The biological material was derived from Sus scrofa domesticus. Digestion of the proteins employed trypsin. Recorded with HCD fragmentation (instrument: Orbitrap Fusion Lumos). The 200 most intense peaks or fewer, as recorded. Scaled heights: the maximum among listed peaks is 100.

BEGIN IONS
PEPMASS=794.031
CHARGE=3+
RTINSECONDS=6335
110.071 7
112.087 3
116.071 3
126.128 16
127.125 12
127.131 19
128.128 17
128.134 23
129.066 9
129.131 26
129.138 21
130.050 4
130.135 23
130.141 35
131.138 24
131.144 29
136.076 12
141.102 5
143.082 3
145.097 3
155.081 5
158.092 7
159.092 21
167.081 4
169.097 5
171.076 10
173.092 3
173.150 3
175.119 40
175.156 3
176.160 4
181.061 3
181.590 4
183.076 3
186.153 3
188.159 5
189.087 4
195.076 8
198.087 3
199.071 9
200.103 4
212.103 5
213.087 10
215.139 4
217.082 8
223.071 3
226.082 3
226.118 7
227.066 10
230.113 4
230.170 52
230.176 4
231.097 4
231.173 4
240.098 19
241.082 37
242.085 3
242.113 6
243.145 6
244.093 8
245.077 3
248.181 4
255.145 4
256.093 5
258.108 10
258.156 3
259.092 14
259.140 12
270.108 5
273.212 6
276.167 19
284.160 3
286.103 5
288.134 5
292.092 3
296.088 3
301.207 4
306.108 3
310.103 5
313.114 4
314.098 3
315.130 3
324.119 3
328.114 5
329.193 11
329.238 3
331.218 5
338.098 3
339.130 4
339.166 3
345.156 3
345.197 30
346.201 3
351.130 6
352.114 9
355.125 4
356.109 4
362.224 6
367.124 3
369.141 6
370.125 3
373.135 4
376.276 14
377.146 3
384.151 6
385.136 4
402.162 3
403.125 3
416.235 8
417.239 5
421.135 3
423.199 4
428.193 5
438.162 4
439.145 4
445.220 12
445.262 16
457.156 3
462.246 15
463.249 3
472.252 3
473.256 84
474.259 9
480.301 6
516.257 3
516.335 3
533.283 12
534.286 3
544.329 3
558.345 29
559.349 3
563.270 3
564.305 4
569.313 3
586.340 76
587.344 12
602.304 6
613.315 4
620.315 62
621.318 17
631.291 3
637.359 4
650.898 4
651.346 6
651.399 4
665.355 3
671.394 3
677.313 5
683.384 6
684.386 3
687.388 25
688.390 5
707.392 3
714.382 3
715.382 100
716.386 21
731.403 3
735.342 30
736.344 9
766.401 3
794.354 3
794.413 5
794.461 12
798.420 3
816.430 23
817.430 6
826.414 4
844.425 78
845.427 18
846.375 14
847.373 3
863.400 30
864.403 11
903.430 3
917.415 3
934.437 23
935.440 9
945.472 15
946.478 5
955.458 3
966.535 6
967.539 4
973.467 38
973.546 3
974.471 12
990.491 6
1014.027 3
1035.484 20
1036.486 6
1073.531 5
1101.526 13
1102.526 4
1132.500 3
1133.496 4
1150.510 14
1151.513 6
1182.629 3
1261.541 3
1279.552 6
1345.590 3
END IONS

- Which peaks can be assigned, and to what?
  y1 +R (175.119) | y2 +T (276.167) | y3 +W (462.246) | y4 +A (533.283) | y5 +S (620.315) | y6 +D (735.342) | y7 +Q (863.400) | y8 +A (934.437) | y9 +T (1035.484) | y10 +D (1150.510) | y11 +E (1279.552) | b1 +(+229.16)-D (345.197) | b2 +Q (473.256) | b3 +L (586.340) | b4 +E (715.382) | b5 +E (844.425) | b6 +E (973.467) | b7 +Q (1101.526) | b9 +ED (1345.590) | y1-NH3 (158.092) | y2-H2O (258.156) | y2-NH3 (259.140) | y3-NH3 (445.220) | y4-NH3 (516.257) | y5-H2O (602.304) | y7-NH3 (846.375) | y7-H2O++ (423.199) | y8-NH3 (917.415) | y10-H2O (1132.500) | y11-H2O (1261.541) | b3-NH3 (569.313) | b5-H2O (826.414) | b6-H2O (955.458) | a2 (445.262) | a3 (558.345) | a4 (687.388) | a5 (816.430) | a6 (945.472) | a7 (1073.531) | internal-TA-CO (145.097) | internal-TA-H2O (155.081) | internal-TA (173.092) | internal-DT-CO (189.087) | internal-DT-H2O (199.071) | internal-AQ (200.103) | internal-DT (217.082) | internal-ED-H2O (227.066) | internal-EQ-CO (230.113) | internal-EE-CO (231.097) | internal-EQ-H2O (240.098) | internal-EE-H2O (241.082) | internal-QD (244.093) | internal-ED (245.077) | internal-EQ (258.108) | internal-EE (259.092) | internal-WT (288.134) | internal-AQD (315.130) | internal-SAW (345.156) | internal-QED-H2O (355.125) | internal-QED (373.135) | internal-AQDS (402.162) | R-NH3 immonium (112.087) | W immonium (159.092) | whole tag (230.170) | reporter (126.128) | reporter (127.125) | reporter (127.131) | reporter (128.128) | reporter (128.134) | reporter (129.131) | reporter (129.138) | reporter (130.135) | reporter (130.141) | reporter (131.138) | reporter (131.144) | whole tag iso1 (231.173) | internal-EE-H2O iso1 (242.085) | b1 iso1 (346.201) | y3 iso1 (463.249) | b2 iso1 (474.259) | y4 iso1 (534.286) | a3 iso1 (559.349) | b3 iso1 (587.344) | y5 iso1 (621.318) | a4 iso1 (688.390) | b4 iso1 (716.386) | y6 iso1 (736.344) | a5 iso1 (817.430) | b5 iso1 (845.427) | y7-NH3 iso1 (847.373) | y7 iso1 (864.403) | y8 iso1 (935.440) | a6 iso1 (946.478) | b6 iso1 (974.471) | y9 iso1 (1036.486) | b7 iso1 (1102.526) | y10-H2O iso1 (1133.496) | y10 iso1 (1151.513)

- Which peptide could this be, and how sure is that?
  (+229.16)-DQLEEEQEDTAQDSAWTR 99%

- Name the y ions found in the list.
  y1, y2, y3, y4, y5, y6, y7, y8, y9, y10 and y11.

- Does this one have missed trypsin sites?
  No site was missed.

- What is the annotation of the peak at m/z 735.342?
  The peak at m/z 735.342 is the ion y6, which here means the last 6 residues (DSAWTR), charge 1+.